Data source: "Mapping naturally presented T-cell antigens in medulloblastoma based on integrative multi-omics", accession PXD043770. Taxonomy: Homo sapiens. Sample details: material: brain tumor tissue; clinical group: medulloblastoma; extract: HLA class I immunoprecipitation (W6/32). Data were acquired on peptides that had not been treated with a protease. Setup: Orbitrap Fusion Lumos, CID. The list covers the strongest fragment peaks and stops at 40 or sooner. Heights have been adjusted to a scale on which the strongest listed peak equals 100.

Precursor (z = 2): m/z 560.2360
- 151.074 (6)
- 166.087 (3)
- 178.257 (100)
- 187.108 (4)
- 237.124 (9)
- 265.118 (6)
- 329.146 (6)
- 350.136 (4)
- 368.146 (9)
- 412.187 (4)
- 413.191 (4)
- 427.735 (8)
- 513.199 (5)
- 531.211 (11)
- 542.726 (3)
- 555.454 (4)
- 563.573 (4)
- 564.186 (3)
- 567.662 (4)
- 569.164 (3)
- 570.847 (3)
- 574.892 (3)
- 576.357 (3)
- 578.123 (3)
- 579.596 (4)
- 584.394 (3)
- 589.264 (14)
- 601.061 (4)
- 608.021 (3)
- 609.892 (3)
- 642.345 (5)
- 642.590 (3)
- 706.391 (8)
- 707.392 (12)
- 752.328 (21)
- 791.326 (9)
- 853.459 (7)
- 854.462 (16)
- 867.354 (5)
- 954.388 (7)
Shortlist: {"DVNPYYDSF": 0.99}
Chemical formula: C52H66N10O18; Calculated mass: 1118.4557 Da; Protein match: Leucine--tRNA ligase, cytoplasmic (LARS1, Q9P2J5); Location: 209-217; Protein's organism: Homo sapiens; Order not fixed by the main ion series: D1-N3, P4-Y5
Ions assigned: 166.087: y1; 187.108: a2; 329.146: b3; 350.136: y3-H2O; 368.146: y3; 513.199: y4-H2O; 531.211: y4; 589.264: b5; 752.328: b6; 791.326: y6; 867.354: b7; 954.388: b8